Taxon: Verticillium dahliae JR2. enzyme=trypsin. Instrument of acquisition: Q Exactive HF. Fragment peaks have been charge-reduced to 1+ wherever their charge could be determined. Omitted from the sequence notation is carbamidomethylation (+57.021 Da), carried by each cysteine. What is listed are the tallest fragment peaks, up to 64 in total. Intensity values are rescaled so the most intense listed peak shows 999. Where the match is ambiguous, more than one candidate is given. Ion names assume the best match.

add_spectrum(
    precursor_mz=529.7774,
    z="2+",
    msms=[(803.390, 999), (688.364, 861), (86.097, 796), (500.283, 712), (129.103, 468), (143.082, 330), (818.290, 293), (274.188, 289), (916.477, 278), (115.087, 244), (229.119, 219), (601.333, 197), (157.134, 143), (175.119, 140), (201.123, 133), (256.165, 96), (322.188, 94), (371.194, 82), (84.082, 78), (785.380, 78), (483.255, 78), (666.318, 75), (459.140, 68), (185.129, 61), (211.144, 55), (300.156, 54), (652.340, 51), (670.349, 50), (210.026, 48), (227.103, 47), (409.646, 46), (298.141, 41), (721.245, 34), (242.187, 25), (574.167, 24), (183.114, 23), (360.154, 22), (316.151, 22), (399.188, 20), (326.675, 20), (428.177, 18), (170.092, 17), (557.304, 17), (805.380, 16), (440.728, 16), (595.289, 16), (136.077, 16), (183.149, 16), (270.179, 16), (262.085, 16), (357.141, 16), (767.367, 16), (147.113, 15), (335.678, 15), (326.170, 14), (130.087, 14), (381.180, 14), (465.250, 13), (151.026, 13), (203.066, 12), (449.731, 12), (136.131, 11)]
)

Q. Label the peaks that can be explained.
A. 175.119 [y1], 274.188 [y2], 500.283 [y4], 601.333 [y5], 688.364 [y6], 803.390 [y7], 916.477 [y8], 143.082 [b2], 256.165 [b3], 371.194 [b4], 483.255 [y4-NH3], 670.349 [y6-H2O], 335.678 [y6-H2O(2+)], 449.731 [y8-H2O(2+)], 767.367 [b8-H2O], 115.087 [a2], 157.134 [int(AL-CO)], 185.129 [int(AL)], 201.123 [int(LD-CO)], 203.066 [int(DS)], 227.103 [int(PE)], 229.119 [int(LD)], 298.141 [int(LDS-H2O)], 300.156 [int(ALD)], 316.151 [int(LDS)], 326.170 [int(PEV)], 86.097 [imm L/I]

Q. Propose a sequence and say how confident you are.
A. AALDSTPEVR
Assignment confidence: near certain, 99%

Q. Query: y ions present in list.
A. y1, y2, y4, y5, y6, y7 and y8.